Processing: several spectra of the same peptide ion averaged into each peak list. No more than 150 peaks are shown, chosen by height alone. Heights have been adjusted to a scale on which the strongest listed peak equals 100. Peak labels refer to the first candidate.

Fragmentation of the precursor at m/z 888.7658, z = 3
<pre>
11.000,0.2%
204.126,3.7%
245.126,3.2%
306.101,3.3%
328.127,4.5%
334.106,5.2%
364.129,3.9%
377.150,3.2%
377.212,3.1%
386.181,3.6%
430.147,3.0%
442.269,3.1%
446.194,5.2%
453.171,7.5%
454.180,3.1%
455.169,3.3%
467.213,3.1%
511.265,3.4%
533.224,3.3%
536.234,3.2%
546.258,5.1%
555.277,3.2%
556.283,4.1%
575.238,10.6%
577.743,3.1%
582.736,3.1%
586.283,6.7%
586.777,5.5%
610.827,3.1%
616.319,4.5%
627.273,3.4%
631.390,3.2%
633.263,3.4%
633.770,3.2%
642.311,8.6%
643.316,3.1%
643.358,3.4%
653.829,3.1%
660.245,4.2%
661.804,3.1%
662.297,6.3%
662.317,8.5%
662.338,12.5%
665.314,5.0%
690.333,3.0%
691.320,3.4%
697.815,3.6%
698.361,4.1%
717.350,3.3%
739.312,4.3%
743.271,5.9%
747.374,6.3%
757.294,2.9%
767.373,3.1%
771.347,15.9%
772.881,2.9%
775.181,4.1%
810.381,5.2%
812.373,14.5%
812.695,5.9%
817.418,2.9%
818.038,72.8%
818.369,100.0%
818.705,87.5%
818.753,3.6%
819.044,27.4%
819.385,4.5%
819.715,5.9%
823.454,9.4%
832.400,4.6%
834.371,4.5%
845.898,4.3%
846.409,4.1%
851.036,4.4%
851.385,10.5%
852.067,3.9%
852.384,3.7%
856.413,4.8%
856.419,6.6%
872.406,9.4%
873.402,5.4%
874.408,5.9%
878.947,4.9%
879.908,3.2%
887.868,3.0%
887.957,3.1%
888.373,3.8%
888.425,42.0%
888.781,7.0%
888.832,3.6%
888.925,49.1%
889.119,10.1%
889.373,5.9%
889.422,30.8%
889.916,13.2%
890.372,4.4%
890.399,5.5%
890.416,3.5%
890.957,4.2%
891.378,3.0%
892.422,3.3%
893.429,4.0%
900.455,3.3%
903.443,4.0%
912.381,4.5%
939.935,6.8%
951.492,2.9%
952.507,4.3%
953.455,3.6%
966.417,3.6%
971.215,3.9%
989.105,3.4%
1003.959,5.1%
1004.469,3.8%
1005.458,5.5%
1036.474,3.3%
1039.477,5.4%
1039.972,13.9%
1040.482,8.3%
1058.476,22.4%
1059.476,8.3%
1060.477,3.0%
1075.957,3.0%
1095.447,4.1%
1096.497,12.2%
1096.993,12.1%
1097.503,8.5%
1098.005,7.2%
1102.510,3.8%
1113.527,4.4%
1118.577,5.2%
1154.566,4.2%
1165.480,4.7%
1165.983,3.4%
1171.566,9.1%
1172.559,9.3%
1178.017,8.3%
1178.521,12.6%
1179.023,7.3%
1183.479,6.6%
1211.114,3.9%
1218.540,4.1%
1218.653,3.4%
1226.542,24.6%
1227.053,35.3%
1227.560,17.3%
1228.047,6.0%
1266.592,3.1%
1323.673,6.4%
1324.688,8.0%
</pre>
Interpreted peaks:
ion	m/z
y7 2+	386.181
internal PYNA	446.194
y5	555.277
internal PYNAE	575.238
y10 2+	586.283
y10 2+ isotope	586.777
y6	642.311
y6 isotope	643.316
y7	771.347
y21 3+	818.038
y21 3+ isotope	818.369
y21 3+ 2nd isotope	818.705
y21 3+ 3rd isotope	819.044
y8	872.406
y8 isotope	873.402
y8 2nd isotope	874.408
y17 2+	1003.959
y17 2+ isotope	1004.469
y18 2+	1039.477
y9	1058.476
y9 isotope	1059.476
y9 2nd isotope	1060.477
y19 2+	1096.497
y19 2+ isotope	1096.993
y19 2+ 2nd isotope	1097.503
y19 2+ 3rd isotope	1098.005
y10	1171.566
y10 isotope	1172.559
y20 2+	1178.017
y20 2+ isotope	1178.521
y20 2+ 2nd isotope	1179.023
y21 2+	1226.542
y21 2+ isotope	1227.053
y21 2+ 2nd isotope	1227.560
y21 2+ 3rd isotope	1228.047
Possible sequences:
#1 LVPYNAEYLDESVLWTESHDVGK [99%]
Mods: none
Share of listed intensity explained: 48%
Residues the ladder does not order: L1-V2, E7-V13, H19-K23

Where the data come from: Species of origin: Zea mays. Which fragmentation method? CID.